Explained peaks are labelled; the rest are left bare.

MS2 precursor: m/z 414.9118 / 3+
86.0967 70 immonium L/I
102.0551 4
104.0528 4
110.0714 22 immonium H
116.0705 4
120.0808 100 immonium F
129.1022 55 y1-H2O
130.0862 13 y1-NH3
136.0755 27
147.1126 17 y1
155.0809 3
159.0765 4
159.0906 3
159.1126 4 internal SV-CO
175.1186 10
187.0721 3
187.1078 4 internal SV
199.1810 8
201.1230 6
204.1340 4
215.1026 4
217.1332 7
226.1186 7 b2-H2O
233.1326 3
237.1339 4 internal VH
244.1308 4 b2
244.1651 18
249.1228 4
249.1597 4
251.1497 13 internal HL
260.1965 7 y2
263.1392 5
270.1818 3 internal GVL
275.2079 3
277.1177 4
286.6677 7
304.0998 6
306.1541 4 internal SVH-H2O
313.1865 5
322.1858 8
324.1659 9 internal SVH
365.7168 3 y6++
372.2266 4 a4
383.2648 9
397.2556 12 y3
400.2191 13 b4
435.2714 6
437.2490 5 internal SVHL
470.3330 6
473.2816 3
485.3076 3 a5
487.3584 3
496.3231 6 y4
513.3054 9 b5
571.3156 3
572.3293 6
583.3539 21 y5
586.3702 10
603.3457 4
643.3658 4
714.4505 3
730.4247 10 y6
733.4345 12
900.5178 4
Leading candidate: DKGVLFSVHLK
Assignment confidence: high
Calculated mass: 1241.7132 Da
Mass error: +0.3 ppm
Matched intensity: 65%
Backbone bonds with an ion: 8 of 10
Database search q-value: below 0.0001
Residues whose order the peaks leave open: D1-K2, G3-V4

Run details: Sample species: Maribacter sp. MAR_2009_72. Recorded for this sample: strain: MAR_2009_72 (DSM 29384); material: cells; medium: HaHa_100V with 0.3 g/L casamino acids; treatment: galactose; dose: 2 g/L; time: harvest at OD600 0.25. Proteolytic enzyme: trypsin. Tandem mass spectra were obtained on Q Exactive HF by means of HCD fragmentation.